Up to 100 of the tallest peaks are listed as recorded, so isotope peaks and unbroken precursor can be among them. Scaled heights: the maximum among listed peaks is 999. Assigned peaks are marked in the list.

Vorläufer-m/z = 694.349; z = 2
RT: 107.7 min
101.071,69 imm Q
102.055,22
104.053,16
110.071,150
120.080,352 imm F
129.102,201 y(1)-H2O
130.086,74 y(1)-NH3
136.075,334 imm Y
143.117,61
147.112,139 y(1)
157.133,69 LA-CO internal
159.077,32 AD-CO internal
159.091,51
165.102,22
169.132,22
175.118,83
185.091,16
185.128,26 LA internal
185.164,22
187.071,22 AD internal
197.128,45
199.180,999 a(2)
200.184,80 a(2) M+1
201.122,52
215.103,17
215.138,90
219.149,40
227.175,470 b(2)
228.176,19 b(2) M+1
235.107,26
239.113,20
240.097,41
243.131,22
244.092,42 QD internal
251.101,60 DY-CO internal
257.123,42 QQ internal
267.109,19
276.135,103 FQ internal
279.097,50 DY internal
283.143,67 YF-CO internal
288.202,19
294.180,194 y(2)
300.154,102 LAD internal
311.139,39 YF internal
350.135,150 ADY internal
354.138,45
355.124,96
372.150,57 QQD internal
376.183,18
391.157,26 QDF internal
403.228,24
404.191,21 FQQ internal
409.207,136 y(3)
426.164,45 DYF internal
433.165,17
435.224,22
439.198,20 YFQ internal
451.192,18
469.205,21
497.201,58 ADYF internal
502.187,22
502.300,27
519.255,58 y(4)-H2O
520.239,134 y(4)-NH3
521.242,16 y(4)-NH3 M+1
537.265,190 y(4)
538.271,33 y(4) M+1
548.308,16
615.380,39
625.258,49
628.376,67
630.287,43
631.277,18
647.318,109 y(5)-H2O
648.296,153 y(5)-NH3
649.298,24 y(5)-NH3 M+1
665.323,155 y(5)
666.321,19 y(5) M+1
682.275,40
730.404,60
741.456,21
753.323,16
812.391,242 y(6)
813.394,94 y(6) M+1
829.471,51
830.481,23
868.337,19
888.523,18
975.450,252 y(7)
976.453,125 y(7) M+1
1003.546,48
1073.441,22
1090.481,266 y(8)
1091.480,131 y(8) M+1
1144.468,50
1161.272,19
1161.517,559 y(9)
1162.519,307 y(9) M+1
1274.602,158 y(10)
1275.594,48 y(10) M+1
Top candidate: ILADYFQQDFK
Confidence: secure
Modifications: none
Calculated mass: 1386.6820 Da
Intensity explained: 80%
Bonds covered: 10 of 10
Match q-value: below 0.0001
Neutral mass: 1386.683 Da

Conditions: Species of origin: Mytilus edulis. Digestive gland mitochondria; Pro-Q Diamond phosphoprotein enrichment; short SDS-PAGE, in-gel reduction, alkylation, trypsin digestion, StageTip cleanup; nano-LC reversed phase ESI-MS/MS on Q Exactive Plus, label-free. Sample details: material: digestive gland mitochondria; extract: phosphoprotein enrichment; treatment: hypoxia-reoxygenation (10 min anoxia, 15 min reoxygenation). Digest: trypsin.